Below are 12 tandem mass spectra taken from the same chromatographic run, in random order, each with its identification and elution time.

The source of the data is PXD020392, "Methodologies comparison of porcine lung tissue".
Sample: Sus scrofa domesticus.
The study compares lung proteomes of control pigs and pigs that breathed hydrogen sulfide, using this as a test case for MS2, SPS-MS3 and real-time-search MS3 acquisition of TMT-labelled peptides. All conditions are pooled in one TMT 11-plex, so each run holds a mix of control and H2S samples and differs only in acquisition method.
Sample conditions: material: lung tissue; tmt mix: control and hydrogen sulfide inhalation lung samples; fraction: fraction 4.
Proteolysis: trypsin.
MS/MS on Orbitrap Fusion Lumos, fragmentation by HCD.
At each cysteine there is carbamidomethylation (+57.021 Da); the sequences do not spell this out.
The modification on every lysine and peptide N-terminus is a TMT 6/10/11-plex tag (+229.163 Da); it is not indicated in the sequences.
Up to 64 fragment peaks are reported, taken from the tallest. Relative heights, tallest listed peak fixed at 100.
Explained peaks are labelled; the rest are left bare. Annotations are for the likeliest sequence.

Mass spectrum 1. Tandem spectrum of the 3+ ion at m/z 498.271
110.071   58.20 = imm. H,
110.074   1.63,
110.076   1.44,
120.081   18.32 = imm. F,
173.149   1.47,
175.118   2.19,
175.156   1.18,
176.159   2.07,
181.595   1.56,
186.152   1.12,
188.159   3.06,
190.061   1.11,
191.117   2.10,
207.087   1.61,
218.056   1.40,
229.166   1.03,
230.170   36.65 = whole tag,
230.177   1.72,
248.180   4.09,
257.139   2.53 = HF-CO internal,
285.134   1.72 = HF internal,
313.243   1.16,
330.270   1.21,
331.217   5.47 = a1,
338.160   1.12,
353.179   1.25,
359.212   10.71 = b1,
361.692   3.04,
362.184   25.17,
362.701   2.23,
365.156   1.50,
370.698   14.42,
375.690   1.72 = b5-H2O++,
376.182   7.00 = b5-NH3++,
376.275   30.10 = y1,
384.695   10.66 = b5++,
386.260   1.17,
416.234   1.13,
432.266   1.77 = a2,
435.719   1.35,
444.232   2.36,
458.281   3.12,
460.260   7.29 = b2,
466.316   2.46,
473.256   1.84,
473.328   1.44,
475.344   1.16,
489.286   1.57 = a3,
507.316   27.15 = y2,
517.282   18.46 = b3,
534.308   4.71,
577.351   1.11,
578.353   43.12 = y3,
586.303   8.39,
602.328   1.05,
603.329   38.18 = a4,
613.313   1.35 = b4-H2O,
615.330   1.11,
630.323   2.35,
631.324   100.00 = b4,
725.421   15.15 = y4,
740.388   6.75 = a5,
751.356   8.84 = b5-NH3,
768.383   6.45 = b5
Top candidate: ETGNHFAMK (prob. 99%)
Recorded at 63.9 min

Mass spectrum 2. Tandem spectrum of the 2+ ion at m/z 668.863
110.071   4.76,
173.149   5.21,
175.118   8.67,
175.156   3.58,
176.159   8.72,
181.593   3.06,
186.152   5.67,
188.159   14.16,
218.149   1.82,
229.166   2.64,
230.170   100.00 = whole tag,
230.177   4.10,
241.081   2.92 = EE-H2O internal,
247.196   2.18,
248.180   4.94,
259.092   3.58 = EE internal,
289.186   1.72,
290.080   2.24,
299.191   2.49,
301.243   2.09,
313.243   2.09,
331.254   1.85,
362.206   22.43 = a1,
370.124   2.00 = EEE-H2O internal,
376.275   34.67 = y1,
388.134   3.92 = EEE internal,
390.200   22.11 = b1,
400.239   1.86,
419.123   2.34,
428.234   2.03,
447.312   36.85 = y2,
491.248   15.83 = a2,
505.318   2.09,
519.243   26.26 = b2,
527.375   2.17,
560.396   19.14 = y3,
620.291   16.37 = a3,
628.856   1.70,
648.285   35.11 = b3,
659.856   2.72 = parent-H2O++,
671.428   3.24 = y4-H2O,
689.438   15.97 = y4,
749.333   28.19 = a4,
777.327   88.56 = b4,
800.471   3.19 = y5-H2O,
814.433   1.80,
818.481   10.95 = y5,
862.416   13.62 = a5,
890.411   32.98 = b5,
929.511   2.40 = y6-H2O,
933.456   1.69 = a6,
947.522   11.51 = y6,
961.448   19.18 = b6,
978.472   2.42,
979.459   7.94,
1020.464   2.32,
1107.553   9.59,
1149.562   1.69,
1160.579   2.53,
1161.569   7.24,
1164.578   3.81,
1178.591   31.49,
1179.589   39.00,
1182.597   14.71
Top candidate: CEEEIAK (prob. 99%)
Recorded at 65.6 min

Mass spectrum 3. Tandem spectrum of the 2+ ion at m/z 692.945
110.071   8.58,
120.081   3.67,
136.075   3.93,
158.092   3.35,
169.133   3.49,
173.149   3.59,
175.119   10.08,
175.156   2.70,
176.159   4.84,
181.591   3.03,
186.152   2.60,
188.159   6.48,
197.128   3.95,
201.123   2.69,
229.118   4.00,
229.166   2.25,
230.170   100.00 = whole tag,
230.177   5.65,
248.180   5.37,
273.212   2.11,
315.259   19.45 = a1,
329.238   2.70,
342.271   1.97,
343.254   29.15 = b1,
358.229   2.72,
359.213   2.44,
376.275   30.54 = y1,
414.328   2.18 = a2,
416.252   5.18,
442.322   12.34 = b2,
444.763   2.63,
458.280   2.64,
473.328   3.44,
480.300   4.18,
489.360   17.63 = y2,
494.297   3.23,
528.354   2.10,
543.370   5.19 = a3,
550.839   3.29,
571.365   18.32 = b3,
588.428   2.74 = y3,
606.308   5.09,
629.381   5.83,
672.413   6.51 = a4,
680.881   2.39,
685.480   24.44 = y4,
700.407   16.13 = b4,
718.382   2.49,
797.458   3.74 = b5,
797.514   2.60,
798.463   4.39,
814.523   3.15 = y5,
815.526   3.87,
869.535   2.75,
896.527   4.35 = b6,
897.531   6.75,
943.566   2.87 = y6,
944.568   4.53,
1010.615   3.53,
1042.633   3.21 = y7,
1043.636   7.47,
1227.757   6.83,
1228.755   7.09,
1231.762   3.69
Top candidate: IVEEPVLK (prob. 99%)
Recorded at 111.2 min

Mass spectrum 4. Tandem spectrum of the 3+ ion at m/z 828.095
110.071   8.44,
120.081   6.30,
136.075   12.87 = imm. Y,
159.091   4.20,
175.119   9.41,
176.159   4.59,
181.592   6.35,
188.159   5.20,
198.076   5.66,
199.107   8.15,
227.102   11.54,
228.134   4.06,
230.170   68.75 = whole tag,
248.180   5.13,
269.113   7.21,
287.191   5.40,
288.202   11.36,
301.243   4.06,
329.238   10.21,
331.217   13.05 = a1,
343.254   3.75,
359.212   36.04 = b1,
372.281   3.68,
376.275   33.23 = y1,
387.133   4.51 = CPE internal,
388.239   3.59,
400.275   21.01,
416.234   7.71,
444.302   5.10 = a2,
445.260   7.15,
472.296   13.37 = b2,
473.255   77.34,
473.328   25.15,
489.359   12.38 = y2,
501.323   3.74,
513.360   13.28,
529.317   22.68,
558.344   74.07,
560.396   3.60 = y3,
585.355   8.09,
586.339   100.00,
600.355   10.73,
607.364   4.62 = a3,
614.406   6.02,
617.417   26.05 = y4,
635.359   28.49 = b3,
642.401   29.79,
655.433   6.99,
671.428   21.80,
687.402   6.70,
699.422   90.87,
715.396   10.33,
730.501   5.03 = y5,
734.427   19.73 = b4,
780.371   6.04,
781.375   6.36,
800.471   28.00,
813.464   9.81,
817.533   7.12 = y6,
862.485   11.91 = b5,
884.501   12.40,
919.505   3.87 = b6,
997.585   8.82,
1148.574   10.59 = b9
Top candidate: ELYVQGGGDCPEMSIGAIK (prob. 99%)
Likely interfering peptide: GEIAVNALWPK (2+, m/z 828.50): 416.23 [b2]; 473.33 [y2]; 529.32 [b3]; 600.36 [b4]; 699.42 [b5]; 813.46 [b6]; 884.50 [b7]; 997.59 [b8]
Recorded at 137.3 min

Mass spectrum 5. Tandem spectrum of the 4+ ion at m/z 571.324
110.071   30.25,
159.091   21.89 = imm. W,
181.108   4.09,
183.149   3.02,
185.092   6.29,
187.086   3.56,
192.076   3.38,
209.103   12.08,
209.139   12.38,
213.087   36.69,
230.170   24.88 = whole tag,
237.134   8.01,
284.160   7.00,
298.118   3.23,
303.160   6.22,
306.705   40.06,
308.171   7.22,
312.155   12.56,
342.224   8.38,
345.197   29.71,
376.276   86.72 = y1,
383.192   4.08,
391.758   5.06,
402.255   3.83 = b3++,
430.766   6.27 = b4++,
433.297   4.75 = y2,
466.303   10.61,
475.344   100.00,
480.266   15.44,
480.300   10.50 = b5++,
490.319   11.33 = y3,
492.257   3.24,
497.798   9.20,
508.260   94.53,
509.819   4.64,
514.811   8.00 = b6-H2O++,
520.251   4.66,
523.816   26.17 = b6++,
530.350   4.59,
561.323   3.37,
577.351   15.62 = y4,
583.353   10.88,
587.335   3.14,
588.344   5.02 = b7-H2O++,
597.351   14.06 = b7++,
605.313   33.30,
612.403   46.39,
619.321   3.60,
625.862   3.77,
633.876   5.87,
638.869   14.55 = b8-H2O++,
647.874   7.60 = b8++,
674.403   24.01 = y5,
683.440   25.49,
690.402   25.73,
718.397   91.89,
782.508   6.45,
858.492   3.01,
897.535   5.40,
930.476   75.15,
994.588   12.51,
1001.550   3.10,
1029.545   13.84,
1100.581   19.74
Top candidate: KSEGVSFTWQPSGGK (prob. 99%)
Likely interfering peptide: DYPLPDVAHVK (3+, m/z 571.33): 475.34 [y2]; 508.26 [b2]; 605.31 [b3]; 612.40 [y3]; 683.44 [y4]; 718.40 [b4]; 782.51 [y5]; 897.54 [y6]; 930.48 [b6]; 994.59 [y7]; 1029.55 [b7]; 1100.58 [b8]
Recorded at 109.4 min

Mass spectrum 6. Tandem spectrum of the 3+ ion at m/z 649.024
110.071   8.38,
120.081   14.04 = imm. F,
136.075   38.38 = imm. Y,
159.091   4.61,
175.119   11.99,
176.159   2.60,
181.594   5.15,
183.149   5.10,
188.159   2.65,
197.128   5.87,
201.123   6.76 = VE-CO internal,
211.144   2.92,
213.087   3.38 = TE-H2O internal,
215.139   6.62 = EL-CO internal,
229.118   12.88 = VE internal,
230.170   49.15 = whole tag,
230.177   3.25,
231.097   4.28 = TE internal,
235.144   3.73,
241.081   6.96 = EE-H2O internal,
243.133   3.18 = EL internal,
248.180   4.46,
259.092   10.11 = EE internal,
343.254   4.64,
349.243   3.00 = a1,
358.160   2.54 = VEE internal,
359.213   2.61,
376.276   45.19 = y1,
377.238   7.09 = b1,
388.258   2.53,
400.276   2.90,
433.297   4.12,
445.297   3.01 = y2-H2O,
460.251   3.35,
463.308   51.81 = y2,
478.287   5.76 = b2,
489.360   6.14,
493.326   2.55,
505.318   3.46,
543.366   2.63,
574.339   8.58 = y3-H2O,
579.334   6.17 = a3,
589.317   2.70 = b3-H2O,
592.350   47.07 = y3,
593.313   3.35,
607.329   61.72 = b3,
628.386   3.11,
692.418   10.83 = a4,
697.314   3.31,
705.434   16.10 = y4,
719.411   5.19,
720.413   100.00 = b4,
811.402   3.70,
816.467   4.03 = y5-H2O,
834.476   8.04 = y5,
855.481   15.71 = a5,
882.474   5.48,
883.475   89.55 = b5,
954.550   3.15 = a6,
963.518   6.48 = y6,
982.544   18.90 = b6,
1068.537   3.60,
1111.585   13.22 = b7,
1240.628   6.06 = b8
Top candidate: FTELYVEELESK (prob. 99%)
Recorded at 152.6 min

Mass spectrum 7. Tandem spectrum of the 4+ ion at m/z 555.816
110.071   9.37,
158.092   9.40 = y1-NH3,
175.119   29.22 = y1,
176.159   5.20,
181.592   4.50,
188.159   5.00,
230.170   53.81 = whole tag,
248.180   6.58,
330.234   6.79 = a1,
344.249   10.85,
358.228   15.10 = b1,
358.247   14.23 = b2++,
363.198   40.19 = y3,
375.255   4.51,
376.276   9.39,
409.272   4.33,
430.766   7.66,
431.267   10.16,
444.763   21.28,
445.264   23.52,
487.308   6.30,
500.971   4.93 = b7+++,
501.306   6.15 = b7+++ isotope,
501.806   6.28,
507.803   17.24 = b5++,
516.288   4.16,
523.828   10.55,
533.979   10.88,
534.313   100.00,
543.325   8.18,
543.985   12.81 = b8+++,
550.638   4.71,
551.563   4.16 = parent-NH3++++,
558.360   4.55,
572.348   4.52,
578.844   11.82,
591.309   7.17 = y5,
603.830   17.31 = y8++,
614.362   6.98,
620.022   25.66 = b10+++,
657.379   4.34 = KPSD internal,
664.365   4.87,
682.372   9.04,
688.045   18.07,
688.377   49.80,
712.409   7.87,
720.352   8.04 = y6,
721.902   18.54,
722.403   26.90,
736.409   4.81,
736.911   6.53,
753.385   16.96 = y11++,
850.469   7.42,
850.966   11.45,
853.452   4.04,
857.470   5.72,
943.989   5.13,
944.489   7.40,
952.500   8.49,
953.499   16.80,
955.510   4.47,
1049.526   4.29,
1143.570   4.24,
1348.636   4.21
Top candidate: QKPSDKEEIDTSR (prob. 99%)
Recorded at 58.6 min

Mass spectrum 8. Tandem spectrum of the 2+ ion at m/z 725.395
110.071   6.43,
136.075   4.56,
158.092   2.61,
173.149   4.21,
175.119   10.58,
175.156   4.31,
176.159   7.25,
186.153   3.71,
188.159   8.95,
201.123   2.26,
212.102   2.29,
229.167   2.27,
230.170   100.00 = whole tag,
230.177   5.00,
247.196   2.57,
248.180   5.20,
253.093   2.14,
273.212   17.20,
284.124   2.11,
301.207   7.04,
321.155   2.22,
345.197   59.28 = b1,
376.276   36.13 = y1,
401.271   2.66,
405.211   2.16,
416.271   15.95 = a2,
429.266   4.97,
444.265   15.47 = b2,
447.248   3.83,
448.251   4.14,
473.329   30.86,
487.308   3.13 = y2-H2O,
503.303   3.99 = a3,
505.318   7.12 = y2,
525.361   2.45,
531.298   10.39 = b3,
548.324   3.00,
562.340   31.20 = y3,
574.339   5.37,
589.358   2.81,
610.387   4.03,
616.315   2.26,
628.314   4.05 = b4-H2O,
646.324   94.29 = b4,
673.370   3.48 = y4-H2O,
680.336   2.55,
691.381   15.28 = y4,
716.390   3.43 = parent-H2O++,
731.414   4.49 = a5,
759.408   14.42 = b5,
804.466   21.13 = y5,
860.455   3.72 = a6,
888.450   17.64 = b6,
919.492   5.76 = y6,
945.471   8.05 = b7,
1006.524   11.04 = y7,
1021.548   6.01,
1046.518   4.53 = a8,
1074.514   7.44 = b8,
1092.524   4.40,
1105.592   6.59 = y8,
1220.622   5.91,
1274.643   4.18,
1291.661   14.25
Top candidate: DVSDIEGEK (prob. 99%)
Recorded at 87.2 min

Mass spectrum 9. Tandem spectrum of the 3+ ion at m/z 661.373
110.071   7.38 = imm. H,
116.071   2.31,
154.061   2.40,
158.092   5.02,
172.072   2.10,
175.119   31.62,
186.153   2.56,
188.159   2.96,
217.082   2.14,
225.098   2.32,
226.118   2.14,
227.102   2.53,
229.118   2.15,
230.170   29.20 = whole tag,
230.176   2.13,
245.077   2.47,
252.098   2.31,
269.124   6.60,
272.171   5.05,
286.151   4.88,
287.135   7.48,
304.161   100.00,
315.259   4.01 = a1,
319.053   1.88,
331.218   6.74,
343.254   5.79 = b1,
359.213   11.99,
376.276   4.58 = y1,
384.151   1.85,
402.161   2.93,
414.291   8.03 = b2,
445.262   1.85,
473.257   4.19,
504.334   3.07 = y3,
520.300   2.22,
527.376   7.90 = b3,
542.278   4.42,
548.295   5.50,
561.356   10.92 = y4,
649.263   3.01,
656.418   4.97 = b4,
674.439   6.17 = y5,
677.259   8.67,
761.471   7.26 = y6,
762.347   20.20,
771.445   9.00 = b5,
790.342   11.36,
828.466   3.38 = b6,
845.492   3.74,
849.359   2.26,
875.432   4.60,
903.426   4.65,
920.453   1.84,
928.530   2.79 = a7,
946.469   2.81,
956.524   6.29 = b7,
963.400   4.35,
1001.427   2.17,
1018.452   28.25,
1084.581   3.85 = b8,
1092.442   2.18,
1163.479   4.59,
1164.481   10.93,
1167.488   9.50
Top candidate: IAIEDGQQHSLGGAK (prob. 99%)
Recorded at 86.2 min

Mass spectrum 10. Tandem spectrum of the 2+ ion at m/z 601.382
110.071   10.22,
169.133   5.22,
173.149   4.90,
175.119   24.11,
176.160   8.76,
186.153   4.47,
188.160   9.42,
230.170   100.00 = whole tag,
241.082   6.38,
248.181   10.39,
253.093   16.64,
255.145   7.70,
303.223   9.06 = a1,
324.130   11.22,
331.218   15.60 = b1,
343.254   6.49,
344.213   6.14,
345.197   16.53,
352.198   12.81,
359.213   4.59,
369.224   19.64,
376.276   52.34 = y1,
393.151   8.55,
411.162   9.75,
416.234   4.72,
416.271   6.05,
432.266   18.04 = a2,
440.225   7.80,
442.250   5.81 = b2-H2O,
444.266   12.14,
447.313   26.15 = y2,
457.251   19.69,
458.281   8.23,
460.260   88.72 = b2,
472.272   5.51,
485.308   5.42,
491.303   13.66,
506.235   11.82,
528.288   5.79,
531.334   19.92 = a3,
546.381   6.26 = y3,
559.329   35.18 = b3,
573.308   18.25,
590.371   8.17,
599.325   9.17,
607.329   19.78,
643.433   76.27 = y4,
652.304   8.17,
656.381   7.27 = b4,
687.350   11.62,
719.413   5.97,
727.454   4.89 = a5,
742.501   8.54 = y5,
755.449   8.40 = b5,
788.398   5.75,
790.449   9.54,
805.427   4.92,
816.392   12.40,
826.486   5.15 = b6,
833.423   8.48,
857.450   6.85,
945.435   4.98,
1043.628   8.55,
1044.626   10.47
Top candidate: TEVPVAK (prob. 99%)
Likely interfering peptide: DVYPEPPR (2+, m/z 601.33): 175.12 [y1]; 369.22 [y3]; 444.27 [b2]; 607.33 [b3]; 833.42 [b5]; 857.45 [y7]
Recorded at 70.2 min

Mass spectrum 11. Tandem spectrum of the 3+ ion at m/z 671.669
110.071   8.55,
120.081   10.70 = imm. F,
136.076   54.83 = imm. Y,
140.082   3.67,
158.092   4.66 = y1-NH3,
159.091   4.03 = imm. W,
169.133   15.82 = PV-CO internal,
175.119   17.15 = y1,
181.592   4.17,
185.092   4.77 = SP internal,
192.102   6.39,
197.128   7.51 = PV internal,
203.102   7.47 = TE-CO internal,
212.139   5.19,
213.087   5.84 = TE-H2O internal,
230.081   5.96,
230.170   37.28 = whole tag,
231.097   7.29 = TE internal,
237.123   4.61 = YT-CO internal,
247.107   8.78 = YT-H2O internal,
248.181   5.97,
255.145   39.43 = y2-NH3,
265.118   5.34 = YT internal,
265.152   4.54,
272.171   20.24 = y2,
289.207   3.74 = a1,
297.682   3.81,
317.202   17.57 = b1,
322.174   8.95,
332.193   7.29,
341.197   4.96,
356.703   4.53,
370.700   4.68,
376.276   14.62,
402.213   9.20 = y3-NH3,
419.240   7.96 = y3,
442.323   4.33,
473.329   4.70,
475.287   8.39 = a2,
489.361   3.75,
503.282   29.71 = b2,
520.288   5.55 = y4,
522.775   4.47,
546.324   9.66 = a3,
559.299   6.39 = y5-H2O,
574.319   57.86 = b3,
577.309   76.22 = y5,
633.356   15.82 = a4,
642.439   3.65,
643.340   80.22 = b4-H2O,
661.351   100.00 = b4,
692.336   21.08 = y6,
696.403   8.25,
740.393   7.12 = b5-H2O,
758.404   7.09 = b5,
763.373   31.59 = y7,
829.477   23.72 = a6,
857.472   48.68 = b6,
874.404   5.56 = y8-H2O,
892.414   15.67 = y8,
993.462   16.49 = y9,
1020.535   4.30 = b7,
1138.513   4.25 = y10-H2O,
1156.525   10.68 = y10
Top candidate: SWASPVYTEADGTFPR (prob. 99%)
Recorded at 131.4 min

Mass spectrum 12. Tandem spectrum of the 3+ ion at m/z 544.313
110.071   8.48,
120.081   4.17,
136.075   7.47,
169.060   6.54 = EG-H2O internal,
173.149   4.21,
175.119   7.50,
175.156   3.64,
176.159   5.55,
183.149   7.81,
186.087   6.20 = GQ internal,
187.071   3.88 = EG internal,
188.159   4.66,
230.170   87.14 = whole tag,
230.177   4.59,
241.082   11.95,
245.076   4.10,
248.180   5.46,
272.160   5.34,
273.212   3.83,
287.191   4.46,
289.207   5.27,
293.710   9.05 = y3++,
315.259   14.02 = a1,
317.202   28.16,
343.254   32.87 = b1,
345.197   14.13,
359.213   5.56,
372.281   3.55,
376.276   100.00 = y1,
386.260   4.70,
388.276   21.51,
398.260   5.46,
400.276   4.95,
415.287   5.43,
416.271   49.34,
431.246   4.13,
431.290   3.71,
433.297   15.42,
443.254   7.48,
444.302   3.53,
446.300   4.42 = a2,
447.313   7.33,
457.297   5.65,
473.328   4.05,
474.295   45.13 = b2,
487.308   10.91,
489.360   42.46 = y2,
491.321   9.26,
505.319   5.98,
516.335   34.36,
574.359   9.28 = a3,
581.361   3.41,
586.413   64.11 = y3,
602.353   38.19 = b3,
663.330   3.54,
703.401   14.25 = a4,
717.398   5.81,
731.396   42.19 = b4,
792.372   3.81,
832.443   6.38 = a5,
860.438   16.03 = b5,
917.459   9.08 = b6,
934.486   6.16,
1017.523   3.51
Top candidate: IMQEEGQPLK (prob. 99%)
Recorded at 99.2 min